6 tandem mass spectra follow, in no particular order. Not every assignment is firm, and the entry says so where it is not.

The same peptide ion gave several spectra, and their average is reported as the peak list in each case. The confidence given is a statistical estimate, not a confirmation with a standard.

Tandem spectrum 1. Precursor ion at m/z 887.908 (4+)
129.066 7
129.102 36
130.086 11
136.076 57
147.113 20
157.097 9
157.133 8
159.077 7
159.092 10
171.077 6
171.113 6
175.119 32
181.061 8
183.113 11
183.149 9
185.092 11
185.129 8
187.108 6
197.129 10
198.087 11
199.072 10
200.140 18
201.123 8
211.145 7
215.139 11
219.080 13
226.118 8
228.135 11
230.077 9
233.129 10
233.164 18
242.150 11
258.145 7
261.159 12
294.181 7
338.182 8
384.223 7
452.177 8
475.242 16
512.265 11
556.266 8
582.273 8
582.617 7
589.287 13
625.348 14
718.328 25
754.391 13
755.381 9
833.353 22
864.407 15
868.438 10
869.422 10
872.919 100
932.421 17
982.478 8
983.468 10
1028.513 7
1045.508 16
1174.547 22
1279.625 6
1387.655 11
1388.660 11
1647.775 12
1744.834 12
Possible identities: {"LFNHLENNQSQSN[Deamidated]GGYPPYNVELVDENHYR": "possible", "LFNHLEN[Deamidated]NQSQSNGGYPPYNVELVDENHYR": "unlikely", "LFNHLENN[Deamidated]QSQSNGGYPPYNVELVDENHYR": "unlikely"}
What each peak is (first sequence): 136.08 immonium Y; 175.12 y1; 230.08 internal N[Deamidated]GG; 233.16 a2; 261.16 b2; 338.18 y2; 475.24 y3; 512.27 b4; 582.27 y14^3; 582.62 y14^3+i; 589.29 y4; 625.35 b5; 718.33 y5; 754.39 b6; 833.35 y6; 864.41 y14-NH3^2; 868.44 b7; 872.92 y14^2; 932.42 y7; 982.48 b8; 983.47 b8+i; 1045.51 y8; 1174.55 y9; 1387.66 y11; 1388.66 y11+i; 1647.78 y13; 1744.83 y14

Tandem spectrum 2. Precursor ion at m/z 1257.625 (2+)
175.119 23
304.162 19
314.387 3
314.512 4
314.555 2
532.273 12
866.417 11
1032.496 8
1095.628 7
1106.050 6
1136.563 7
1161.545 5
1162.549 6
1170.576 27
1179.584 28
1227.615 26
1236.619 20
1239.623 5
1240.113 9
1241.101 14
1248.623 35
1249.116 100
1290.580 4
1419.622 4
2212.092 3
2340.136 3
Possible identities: {"LEVVVNERREEESAAAAEVEER": "probable"}
What each peak is: 175.12 y1; 304.16 y2; 532.27 y4; 866.42 y15^2; 1032.50 y10; 1095.63 b9; 1106.05 b20^2; 1136.56 y20^2; 1161.55 y11; 1162.55 y11+i; 1170.58 b21^2; 1248.62 precursor-H2O^2; 1249.12 precursor-NH3^2; 1290.58 y12; 1419.62 y13; 2340.14 b21

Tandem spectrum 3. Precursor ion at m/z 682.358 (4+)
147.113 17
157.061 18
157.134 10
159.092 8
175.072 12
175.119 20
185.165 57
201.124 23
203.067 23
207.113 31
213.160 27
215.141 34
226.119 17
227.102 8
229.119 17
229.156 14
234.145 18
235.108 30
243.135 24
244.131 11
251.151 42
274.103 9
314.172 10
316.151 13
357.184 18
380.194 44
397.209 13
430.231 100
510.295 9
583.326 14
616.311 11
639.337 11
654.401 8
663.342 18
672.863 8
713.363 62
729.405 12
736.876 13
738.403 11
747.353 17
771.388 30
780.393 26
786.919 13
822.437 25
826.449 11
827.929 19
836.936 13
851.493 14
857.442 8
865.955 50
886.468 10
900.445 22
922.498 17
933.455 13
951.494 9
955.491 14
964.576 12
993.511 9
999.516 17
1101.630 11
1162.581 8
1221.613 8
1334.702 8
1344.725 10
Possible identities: {"LHEPVQVAHWQFSIVELPWPGEK": "confident"}
What each peak is: 147.11 y1; 159.09 immonium W; 185.17 internal IV-CO; 201.12 internal SI; 207.11 internal FS-CO; 213.16 internal IV; 215.14 internal EL-CO; 227.10 internal EP; 229.12 internal VE; 235.11 internal FS; 243.14 internal EL; 251.15 b2; 316.15 y3-NH3; 357.18 y6^2; 380.19 b3; 430.23 y4; 616.31 y5; 663.34 b11^2; 713.36 y6; 736.88 b12^2; 771.39 b13-H2O^2; 780.39 b13^2; 826.45 y7; 827.93 b14-H2O^2; 836.94 b14^2; 886.47 b15^2; 955.49 y8

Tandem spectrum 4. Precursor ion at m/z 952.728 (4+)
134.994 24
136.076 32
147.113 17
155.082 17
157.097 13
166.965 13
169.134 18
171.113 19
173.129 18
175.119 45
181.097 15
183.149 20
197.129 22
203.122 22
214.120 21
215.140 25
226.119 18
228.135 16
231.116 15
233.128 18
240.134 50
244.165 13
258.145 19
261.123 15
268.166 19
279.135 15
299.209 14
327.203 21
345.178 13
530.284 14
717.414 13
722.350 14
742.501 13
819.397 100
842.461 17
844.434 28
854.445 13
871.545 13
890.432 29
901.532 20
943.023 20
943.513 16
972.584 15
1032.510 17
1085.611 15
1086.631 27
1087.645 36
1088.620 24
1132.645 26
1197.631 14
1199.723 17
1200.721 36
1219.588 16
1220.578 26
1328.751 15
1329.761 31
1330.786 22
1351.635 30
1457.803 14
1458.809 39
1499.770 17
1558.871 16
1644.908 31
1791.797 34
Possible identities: {"KTSSLSILAIAGVEPYQEKPGEEYMN[Deamidated]EAQLAHFR": "possible"}
What each peak is: 136.08 immonium Y; 175.12 y1; 530.28 y4; 717.41 b7; 842.46 y7; 901.53 b9

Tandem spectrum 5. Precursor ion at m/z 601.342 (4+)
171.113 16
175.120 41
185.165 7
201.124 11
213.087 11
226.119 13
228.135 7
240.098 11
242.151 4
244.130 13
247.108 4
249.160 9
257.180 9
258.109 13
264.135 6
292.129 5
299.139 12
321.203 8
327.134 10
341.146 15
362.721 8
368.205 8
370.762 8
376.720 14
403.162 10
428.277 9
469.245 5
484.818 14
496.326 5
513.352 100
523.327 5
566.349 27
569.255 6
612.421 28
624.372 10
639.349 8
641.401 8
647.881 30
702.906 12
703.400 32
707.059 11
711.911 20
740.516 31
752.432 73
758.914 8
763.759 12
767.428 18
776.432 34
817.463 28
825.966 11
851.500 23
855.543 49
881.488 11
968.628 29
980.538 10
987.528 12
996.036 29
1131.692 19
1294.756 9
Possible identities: {"LGIKPDQVEQYYIDKVPLKR": "confident"}
What each peak is: 171.11 b2; 175.12 y1; 213.09 internal PD; 228.14 internal QV; 240.10 internal EQ-H2O; 244.13 internal DK; 257.18 y4^2; 258.11 internal EQ; 264.14 internal QY-CO; 292.13 internal QY; 299.14 internal YY-CO; 327.13 internal YY; 341.15 internal PDQ; 368.21 b7-NH3^2; 370.76 y6^2; 376.72 b7^2; 428.28 y7^2; 469.25 internal KPDQ; 484.82 y8^2; 496.33 y4-NH3; 513.35 y4; 566.35 y9^2; 569.26 internal PDQVE; 612.42 y5; 624.37 b6; 647.88 y10^2; 702.91 y11-H2O^2; 703.40 y11-NH3^2; 707.06 y17^3; 711.91 y11^2; 740.52 y6; 752.43 b7; 763.76 y19^3; 767.43 y12-H2O^2; 776.43 y12^2; 825.97 y13^2; 851.50 b8; 855.54 y7; 881.49 y14-NH3^2; 968.63 y8; 980.54 b9; 987.53 y16-NH3^2; 996.04 y16^2; 1131.69 y9; 1294.76 y10

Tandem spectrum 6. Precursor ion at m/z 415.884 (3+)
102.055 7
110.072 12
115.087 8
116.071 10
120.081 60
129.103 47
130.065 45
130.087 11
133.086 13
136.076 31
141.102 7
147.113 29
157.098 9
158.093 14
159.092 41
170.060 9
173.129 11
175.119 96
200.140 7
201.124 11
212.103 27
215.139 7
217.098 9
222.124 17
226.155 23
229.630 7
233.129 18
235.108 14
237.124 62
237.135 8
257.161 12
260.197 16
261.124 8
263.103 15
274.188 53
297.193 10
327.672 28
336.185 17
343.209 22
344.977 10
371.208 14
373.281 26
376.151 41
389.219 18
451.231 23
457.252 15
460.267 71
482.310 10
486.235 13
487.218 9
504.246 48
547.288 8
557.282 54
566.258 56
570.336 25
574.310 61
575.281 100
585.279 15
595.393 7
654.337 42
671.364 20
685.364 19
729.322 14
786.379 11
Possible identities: {"KPYDAPNWVR": "confident"}
What each peak is: 136.08 immonium Y; 158.09 y1-NH3; 159.09 immonium W; 175.12 y1; 212.10 internal PN; 222.12 y3-NH3^2; 226.16 b2; 233.13 internal PY-CO; 257.16 y2-NH3; 261.12 internal PY; 274.19 y2; 336.19 y5^2; 371.21 b3-H2O; 376.15 internal PYD; 389.22 b3; 460.27 y3; 486.24 b4-H2O; 487.22 b4-NH3; 504.25 b4; 547.29 a5; 574.31 y4; 575.28 b5; 671.36 y5; 786.38 b7

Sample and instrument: Sample source (organism): Escherichia coli. Precursors were fragmented using HCD.